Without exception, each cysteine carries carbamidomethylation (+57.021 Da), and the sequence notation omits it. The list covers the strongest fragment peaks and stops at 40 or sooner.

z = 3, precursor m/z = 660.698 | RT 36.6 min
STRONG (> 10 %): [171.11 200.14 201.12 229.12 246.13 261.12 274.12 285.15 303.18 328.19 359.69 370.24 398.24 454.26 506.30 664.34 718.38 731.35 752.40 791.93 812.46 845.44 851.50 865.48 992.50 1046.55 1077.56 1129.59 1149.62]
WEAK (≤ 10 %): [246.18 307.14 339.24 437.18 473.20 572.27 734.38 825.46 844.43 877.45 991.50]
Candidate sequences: {"IGNLPLKDPSNIPDPYVK": "90%"}
Modified residues: none
Elemental formula: C91H146N22O27
Theoretical neutral mass: 1979.0728 Da
Intensity explained: 61%
Precursor neutral mass: 1979.072 Da
Explained peaks: y2 = 246.18 | y4 = 506.30 | y6 = 718.38 | y6^2+ = 359.69 | y10 = 1129.59 | y14^2+ = 791.93 | b2 = 171.11 | b3 = 285.15 | b4 = 398.24 | b8 = 851.50 | b11 = 1149.62 | a4 = 370.24 | int PY = 261.12 | int PLK = 339.24 | int PLKD = 454.26 | int PDPY = 473.20 | int PDPYV = 572.27

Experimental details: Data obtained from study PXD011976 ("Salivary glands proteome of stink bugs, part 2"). This one is from Nezara viridula. Sample conditions: material: salivary glands; sex and stage: mature female; extract: soluble protein extract, trypsin digest. Digestion protease: trypsin. Instrument for these spectra: Q Exactive Plus.